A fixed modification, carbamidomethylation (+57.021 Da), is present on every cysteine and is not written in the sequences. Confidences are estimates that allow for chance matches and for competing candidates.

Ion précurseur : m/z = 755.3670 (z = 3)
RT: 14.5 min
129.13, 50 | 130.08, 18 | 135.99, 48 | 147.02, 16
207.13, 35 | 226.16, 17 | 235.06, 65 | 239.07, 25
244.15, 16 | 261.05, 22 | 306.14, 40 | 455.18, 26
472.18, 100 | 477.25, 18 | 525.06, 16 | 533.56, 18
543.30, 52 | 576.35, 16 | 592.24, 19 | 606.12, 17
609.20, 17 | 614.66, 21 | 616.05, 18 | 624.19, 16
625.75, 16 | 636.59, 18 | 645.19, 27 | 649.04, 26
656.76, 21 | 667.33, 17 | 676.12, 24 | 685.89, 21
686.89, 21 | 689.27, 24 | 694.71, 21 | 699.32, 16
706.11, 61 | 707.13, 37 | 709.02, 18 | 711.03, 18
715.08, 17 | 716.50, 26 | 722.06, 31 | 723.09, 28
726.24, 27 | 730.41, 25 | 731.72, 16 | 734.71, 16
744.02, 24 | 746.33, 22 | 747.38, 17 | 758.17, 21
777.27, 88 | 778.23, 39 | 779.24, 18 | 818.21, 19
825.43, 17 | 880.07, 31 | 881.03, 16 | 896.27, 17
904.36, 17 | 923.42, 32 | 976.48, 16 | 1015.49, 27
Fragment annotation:
  472.18 y4
  777.27 y7
  235.06 b2
  543.30 y5
  129.13 y1-H2O
  135.99 Y immonium
  306.14 b3
  778.23 y7 isotope
  207.13 a2
  923.42 y16 2+
  880.07 y15 2+
  1015.49 b9 or y18 2+
  455.18 y4-NH3
  689.27 y6-NH3
  261.05 y2
  614.66 b11 2+
  694.71 b12 2+
  685.89 b12-H2O 2+
  147.02 y1
  625.75 y11 2+
Peptide call: YAALSHDKEVNCVAYAPNNK - secure, 99%
Mods: only the fixed ones
Elemental formula: C98H150N28O32S
Calculated mass: 2263.0692 Da
Explained intensity: 46%
Backbone bonds with an ion: 12 of 19
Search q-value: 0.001
From protein: LD47550p (Dmel\CG1671, Q7JQT9)
Measured neutral mass: 2263.079 Da
Residues whose order the peaks leave open: Y1-A2, H6-E9, V10-N11, A14-Y15, P17-N18

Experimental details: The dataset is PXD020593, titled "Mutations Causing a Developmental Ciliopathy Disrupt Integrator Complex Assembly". The study covers Drosophila melanogaster and Homo sapiens. Sample details: strain: S2. enzyme=trypsin. Instrument for these spectra: Orbitrap Fusion. Low-resolution MS/MS; allow 0.5 m/z on fragment masses.